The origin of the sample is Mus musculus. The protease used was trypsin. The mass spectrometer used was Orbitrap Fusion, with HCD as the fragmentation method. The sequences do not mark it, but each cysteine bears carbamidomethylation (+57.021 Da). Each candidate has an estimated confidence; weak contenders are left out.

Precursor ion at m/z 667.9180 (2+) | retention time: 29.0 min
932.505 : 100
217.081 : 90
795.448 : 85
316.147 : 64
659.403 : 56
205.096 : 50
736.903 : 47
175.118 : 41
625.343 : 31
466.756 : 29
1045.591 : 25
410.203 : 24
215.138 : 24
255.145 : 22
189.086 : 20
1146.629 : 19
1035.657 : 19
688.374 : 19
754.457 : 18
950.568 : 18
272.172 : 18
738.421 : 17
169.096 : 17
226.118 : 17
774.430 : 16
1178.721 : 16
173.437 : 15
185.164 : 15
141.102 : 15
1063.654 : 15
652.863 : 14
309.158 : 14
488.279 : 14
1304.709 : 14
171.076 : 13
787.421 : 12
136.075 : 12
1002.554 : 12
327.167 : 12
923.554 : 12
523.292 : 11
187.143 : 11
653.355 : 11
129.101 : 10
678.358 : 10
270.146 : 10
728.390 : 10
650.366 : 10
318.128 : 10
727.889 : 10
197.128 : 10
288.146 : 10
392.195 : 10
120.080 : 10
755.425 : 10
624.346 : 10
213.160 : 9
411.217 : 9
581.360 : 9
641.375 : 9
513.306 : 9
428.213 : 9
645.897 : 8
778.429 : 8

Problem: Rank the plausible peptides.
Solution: RALATQLPVIPR, probability 0.99

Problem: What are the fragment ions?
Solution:
175.118 y1
272.172 y2
923.554 y8
1178.721 y11
513.306 b5
641.375 b6
754.457 b7
950.568 b9
1063.654 b10
255.145 y2-NH3
581.360 y11-NH3(2+)
624.346 b6-NH3
1035.657 a10
659.403 parent-NH3(2+)
Another precursor seems to contribute: TDVLTPAGTTIHGLHALER/3 at m/z 668.03, with b2 217.081, b3 316.147, y4 488.279, y5 625.343, y6 738.421, y7 795.448, y8 932.505, y9 1045.591, y10 1146.629, y12 1304.709